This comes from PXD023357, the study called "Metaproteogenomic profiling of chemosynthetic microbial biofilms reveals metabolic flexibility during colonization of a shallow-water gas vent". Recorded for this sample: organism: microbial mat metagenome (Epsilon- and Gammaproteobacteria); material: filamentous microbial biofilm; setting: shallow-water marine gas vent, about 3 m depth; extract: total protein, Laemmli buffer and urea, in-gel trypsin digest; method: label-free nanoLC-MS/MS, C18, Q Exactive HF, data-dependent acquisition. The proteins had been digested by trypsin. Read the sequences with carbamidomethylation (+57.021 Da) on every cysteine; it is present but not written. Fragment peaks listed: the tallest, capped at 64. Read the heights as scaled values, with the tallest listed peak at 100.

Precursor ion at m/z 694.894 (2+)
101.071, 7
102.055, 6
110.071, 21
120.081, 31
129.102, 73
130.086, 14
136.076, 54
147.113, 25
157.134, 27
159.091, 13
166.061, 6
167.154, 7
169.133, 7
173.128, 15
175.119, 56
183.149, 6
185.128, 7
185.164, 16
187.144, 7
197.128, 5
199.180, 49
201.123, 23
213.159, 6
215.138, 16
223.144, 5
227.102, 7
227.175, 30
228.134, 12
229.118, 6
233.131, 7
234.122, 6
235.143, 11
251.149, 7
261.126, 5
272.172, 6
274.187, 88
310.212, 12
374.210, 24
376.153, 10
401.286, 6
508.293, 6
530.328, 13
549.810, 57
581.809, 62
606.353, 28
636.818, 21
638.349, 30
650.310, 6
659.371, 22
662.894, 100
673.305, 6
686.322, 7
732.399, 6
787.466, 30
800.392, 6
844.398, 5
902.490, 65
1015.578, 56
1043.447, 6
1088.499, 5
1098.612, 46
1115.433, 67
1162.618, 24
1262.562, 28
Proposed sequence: LLM(ox)IDKEELLR
Conf.: almost certain, 99%
Other candidates: none in contention
Modifications: oxidation on M3; Molecular formula: C61H109N15O19S; Calculated monoisotopic mass: 1387.7745 Da; Matched intensity: 51%; Bond coverage: 9 of 10; Precursor neutral mass: 1387.773 Da
Fragment annotation:
102.055 → immonium E
175.119 → y1
199.180 → a2
227.175 → b2
310.212 → b3-64
374.210 → b3
376.153 → M(ox)ID internal
401.286 → y3
508.293 → y8^2+
530.328 → y4
549.810 → y9-64^2+
581.809 → y9^2+
606.353 → y10-64^2+
638.349 → y10^2+
659.371 → y5
662.894 → precursor-64^2+
787.466 → y6
902.490 → y7
1015.578 → y8
1098.612 → y9-64
1162.618 → y9